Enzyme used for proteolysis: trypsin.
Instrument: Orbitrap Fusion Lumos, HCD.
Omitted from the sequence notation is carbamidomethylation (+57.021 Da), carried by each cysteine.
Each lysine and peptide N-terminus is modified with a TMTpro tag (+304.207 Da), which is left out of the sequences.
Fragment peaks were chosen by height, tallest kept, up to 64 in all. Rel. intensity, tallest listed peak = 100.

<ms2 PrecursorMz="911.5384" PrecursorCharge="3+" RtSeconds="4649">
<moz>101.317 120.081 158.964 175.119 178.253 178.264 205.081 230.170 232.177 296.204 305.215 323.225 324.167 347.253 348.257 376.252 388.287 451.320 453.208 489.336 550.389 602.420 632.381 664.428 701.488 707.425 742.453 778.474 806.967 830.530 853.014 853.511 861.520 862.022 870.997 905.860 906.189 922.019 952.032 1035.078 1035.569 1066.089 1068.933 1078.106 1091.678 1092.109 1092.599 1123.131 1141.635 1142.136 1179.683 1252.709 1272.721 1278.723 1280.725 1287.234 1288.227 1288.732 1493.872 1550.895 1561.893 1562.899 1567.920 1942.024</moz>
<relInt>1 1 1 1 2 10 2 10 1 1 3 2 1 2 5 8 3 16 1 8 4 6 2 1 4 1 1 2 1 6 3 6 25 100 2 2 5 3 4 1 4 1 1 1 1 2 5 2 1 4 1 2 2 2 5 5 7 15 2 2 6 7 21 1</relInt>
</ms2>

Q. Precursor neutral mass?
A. First m/z − 1.00728, then × 3: 2731.593 Da.

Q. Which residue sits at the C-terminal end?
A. Lysine (K)

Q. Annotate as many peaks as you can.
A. 305.22 intact tag; 348.26 a1; 376.25 b1; 451.32 y1; 489.34 b2; 550.39 y2; 602.42 b3; 664.43 y3; 701.49 b4; 778.47 y4; 806.97 b12^2; 830.53 b5; 871.00 b13^2; 905.86 precursor-17^3; 906.19 precursor-17^3 M+1; 952.03 y14^2; 1035.08 b16^2; 1066.09 y16^2; 1092.11 b17^2; 1141.64 b18^2

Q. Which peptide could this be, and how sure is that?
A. ALIVEPSRELAEQTLNNVK
Estimated confidence: 0.90